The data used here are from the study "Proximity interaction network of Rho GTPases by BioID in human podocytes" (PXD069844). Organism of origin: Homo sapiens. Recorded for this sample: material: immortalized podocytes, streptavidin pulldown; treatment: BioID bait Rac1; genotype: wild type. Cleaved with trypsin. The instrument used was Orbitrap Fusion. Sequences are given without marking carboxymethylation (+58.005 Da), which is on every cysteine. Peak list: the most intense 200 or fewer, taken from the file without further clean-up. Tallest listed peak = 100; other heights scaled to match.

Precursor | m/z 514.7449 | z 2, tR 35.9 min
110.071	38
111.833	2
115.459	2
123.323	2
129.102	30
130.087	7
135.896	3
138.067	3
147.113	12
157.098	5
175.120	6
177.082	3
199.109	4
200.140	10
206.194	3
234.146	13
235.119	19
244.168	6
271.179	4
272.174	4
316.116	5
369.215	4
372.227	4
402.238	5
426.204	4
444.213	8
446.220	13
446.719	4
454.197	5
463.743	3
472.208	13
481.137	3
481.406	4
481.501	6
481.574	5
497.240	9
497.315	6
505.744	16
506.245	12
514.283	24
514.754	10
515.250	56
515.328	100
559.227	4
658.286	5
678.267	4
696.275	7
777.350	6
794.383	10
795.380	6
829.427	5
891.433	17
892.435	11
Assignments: y1 at 147.113, y2 at 234.146, y7 at 794.383, y8 at 891.433, y8++ at 446.220, b2 at 235.119, b6 at 696.275, y1-H2O at 129.102, y1-NH3 at 130.087, b6-H2O at 678.267, b7-H2O at 777.350, precursor-H2O++ at 505.744, internal-PSCVNV at 658.286, immonium H at 110.071, y8++ isotope at 446.719, precursor-H2O++ isotope at 506.245, y7 isotope at 795.380, y8 isotope at 892.435
Candidate: HPSCVNVSK, probability 0.99
Theoretical neutral mass: 1027.4757 Da
Precursor error: -0.4 ppm
Bonds covered: 5 of 8
From protein: Cell surface hyaluronidase CEMIP2 (CEMIP2, Q9UHN6)
Measured neutral mass: 1027.475 Da